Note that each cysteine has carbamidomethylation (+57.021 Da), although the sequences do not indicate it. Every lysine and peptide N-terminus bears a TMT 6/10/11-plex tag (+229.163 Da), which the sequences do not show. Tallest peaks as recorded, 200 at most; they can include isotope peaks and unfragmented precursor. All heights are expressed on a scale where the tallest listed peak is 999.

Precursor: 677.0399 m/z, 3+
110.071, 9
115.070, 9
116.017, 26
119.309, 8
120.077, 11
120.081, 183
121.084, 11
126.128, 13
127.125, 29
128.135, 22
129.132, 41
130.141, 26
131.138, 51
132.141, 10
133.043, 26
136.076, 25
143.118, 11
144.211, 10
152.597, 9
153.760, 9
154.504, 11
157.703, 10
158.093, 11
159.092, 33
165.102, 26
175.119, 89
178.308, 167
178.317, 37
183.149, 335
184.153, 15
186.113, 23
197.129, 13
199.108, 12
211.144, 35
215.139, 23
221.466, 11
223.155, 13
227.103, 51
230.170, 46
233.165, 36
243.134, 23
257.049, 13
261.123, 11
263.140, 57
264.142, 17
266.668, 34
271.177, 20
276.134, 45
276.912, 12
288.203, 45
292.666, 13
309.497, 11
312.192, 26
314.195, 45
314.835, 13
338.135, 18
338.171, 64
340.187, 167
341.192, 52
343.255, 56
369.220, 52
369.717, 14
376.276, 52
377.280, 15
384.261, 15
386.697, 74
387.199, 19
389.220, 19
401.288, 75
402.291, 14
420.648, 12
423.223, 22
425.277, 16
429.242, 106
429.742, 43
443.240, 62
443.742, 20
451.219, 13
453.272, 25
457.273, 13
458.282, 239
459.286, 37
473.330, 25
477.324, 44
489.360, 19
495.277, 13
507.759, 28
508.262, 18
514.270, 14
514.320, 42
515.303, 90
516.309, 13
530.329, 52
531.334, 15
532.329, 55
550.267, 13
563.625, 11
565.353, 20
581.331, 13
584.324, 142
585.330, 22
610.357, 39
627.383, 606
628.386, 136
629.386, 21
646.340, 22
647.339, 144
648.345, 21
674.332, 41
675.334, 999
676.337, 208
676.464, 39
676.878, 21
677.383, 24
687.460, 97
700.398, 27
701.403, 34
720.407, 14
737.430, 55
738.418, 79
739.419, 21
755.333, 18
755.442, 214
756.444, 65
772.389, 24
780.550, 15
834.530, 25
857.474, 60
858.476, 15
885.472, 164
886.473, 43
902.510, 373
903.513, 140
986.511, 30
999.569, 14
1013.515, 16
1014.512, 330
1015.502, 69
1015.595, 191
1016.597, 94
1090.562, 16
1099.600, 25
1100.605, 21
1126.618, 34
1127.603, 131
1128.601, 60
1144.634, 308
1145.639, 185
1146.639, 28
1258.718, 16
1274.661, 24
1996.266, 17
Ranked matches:
1. LN(+0.98)GCPIELFQPEILR	99%
Modifications: deamidation on N2
Chemical formula: C89[13C]4H150N21[15N]O26S
Theoretical neutral mass: 2028.0917 Da
Precursor mass error: +3.0 ppm
Explained intensity: 75%
Backbone bonds with an ion: 14 of 14
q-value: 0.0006
Neutral mass: 2028.098 Da
Residues the ladder does not order: none
Matched peaks:
ion	m/z
y1	175.12
y2	288.20
y3	401.29
y4	530.33
y5	627.38
y5++	314.20
y6	755.44
y7	902.51
y8	1015.60
y9	1144.63
b1	343.26
b2	458.28
b3	515.30
b4	675.33
b5	772.39
b6	885.47
b7	1014.51
b8	1127.60
b9	1274.66
y1-NH3	158.09
y2-NH3	271.18
y3-NH3	384.26
y5-NH3	610.36
y6-H2O	737.43
y6-NH3	738.42
y6-H2O++	369.22
y9-H2O	1126.62
a4	647.34
a6	857.47
a8	1099.60
int. PI-CO	183.15
int. PE-CO	199.11
int. PI	211.14
int. IE-CO	215.14
int. PE	227.10
int. IE	243.13
int. FQ	276.13
int. PIE	340.19
int. LFQ	389.22
int. PIEL	453.27
Imm-F	120.08
Imm-C(cam)	133.04
tag ion	230.17
reporter ion	126.13
reporter ion	127.13
reporter ion	128.14
reporter ion	129.13
reporter ion	130.14
reporter ion	131.14
Imm-F isotope	121.08
reporter ion isotope	132.14
int. PI-CO isotope	184.15
int. PIE isotope	341.19
y3 isotope	402.29
b2 isotope	459.29
b3 isotope	516.31
y4 isotope	531.33
y5 isotope	628.39
y5 2nd isotope	629.39
a4 isotope	648.35
b4 isotope	676.34
y6-NH3 isotope	739.42
y6 isotope	756.44
a6 isotope	858.48
b6 isotope	886.47
y7 isotope	903.51
y8 isotope	1016.60
a8 isotope	1100.61
b8 isotope	1128.60
y9 isotope	1145.64
y9 2nd isotope	1146.64

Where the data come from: Sample from Arabidopsis thaliana. Recorded for this sample: strain: Col-4; material: seedlings; genotype: wild type; medium: half-strength Murashige and Skoog, 1% sucrose, agar; fraction: 5. The proteins had been digested by trypsin. Spectra were recorded on Orbitrap Fusion Lumos using HCD fragmentation.